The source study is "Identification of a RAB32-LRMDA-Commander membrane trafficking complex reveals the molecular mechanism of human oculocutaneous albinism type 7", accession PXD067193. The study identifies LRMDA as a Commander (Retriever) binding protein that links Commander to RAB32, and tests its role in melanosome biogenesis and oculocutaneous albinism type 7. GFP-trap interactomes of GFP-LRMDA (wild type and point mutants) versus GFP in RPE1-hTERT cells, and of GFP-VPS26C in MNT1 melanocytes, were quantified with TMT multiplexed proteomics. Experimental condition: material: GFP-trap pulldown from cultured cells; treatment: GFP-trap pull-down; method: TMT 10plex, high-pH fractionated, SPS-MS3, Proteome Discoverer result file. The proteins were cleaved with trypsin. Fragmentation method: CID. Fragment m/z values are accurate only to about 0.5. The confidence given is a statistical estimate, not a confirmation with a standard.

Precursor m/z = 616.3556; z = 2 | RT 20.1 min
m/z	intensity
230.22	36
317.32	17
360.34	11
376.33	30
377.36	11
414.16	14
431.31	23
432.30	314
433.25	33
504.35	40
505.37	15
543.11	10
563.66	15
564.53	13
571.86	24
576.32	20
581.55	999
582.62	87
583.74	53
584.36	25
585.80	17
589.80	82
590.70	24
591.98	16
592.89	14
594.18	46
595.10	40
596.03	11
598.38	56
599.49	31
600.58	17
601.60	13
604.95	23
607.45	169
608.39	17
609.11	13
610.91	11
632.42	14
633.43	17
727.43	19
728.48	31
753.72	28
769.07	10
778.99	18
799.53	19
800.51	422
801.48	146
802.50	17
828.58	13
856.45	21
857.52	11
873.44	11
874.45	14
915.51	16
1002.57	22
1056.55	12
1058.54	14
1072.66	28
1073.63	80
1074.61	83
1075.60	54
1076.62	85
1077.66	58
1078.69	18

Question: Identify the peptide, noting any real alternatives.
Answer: [TMT6plex]-SDPAQQK[TMT6plex]
Probability: 95%
Competing matches: none close

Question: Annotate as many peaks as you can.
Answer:
376.33	y1+
504.35	y2+
800.51	y5+
432.30	b2+
728.48	b5+
856.45	b6+
607.45	precursor-H2O++
433.25	b2+ isotope
505.37	y2+ isotope
801.48	y5+ isotope
857.52	b6+ isotope

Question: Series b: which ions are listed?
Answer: b2, b5 and b6.

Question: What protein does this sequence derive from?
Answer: AN1-type zinc finger protein 2B (ZFAND2B, Q8WV99), residues 86 to 92.

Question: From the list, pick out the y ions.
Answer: y1, y2 and y5.

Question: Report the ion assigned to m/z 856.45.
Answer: m/z 856.45 corresponds to b6+, i.e. the first 6 residues (SDPAQQ), charge 1+.